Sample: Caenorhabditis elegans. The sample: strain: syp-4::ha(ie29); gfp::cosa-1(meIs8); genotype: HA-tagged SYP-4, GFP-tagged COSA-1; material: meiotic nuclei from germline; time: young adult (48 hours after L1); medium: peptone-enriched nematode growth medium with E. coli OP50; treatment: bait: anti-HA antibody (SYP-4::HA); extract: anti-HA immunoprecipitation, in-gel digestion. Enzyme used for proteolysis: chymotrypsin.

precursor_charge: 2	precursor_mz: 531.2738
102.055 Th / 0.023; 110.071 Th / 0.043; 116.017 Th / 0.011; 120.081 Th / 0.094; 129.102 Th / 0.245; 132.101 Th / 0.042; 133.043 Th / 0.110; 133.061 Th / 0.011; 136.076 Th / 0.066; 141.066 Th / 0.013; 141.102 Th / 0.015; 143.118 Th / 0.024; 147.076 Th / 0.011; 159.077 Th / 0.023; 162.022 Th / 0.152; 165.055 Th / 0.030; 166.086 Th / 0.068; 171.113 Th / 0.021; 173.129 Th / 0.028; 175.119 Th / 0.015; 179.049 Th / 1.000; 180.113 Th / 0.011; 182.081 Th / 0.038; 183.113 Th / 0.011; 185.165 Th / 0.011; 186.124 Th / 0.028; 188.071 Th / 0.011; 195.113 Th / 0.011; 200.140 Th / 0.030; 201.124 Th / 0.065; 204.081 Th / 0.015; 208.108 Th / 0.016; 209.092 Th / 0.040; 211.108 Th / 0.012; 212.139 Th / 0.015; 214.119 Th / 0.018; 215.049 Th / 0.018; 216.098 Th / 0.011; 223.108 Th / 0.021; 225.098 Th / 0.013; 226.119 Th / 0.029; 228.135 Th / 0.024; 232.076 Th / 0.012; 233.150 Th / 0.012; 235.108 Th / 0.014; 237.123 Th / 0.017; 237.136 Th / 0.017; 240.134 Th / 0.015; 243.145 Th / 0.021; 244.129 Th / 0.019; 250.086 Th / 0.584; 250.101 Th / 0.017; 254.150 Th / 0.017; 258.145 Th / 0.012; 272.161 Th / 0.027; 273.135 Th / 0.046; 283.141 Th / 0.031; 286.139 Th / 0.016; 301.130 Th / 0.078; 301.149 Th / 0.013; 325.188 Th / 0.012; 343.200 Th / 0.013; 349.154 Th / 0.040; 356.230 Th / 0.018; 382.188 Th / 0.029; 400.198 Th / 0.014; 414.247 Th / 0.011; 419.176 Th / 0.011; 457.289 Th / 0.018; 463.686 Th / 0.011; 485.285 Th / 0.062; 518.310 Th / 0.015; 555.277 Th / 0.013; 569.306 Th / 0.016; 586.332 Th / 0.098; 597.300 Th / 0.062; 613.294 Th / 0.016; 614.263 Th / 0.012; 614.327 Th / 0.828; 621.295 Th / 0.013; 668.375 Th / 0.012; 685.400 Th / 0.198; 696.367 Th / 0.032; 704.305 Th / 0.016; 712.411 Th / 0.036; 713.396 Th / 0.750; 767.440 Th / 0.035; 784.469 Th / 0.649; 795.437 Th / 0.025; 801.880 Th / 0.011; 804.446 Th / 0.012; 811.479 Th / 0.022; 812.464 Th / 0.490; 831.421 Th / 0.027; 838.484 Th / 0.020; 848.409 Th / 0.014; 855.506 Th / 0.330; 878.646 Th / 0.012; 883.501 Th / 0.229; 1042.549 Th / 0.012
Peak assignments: immonium E 102.055, immonium C(cam) 133.043, int LG-CO 143.118, int LG 171.113, int SL-CO 173.129, y1 179.049, int SL-H2O 183.113, int SL 201.124, y2-H2O 232.076, int SLG-H2O 240.134, b5^2+ 243.145, y2 250.086, int SLG 258.145, y3 349.154, b4 414.247, a5 457.289, b5 485.285, a6 586.332, b6-NH3 597.300, b6 614.327, a7 685.400, b7-NH3 696.367, b7 713.396, a8 784.469, b8-NH3 795.437, b8 812.464, a9 855.506, b9 883.501
Possible identities: {"RSLGAEVVAC(cam)": "99%"}
Calculated mass: 1060.5335 Da; Bonds covered: 6 of 9; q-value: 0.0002; Species: Caenorhabditis elegans